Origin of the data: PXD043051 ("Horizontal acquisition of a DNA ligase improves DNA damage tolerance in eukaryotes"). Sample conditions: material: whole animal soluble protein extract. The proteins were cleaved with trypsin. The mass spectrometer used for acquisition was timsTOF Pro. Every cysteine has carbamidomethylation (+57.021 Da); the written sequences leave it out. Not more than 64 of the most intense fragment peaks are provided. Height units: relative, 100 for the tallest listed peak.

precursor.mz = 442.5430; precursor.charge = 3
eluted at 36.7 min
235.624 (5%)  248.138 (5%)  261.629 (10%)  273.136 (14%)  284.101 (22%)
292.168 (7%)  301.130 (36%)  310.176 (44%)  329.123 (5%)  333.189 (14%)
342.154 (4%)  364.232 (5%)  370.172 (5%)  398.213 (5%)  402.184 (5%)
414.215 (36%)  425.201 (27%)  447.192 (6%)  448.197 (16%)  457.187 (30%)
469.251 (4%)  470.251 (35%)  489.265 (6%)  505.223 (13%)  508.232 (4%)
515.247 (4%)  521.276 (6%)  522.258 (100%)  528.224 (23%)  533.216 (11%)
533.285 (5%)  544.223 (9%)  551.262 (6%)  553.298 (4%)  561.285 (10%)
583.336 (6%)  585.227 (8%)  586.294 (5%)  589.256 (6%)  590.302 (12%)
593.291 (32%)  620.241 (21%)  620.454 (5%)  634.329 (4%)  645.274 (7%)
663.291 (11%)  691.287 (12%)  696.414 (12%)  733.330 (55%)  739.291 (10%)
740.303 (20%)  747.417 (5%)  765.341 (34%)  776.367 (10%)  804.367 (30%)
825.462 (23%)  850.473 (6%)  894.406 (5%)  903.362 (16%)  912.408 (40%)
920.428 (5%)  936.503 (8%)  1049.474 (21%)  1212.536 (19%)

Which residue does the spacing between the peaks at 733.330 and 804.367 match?
The residue mass of alanine (A) is 71.037, which matches the gap of 71.037.

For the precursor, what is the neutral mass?
A neutral mass of 1324.607 Da follows from (m/z − 1.00728) × 3.

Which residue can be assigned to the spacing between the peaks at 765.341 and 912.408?
The step is 147.067; phenylalanine (F) has residue mass 147.068 and matches it.

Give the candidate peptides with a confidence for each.
LYHFGDAPDYK (99%)

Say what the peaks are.
310.176 -> y2 | 425.201 -> y3 | 522.258 -> y4 | 261.629 -> y4++ | 593.291 -> y5 | 765.341 -> y7 | 912.408 -> y8 | 1049.474 -> y9 | 1212.536 -> y10 | 414.215 -> b3 | 561.285 -> b4 | 733.330 -> b6 | 804.367 -> b7 | 292.168 -> y2-H2O | 505.223 -> y4-NH3 | 691.287 -> y6-NH3 | 894.406 -> y8-H2O | 448.197 -> y8-NH3++ | 533.285 -> a4 | 776.367 -> a7 | 273.136 -> internal YH-CO | 301.130 -> internal YH | 342.154 -> internal HFG

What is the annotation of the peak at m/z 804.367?
The ion at m/z 804.367 is b7, corresponding to the first 7 residues (LYHFGDA), charge 1+.

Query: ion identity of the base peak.
Peak m/z 522.258 -> y4: the last 4 residues (PDYK), charge 1+.

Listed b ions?
b3, b4, b6 and b7.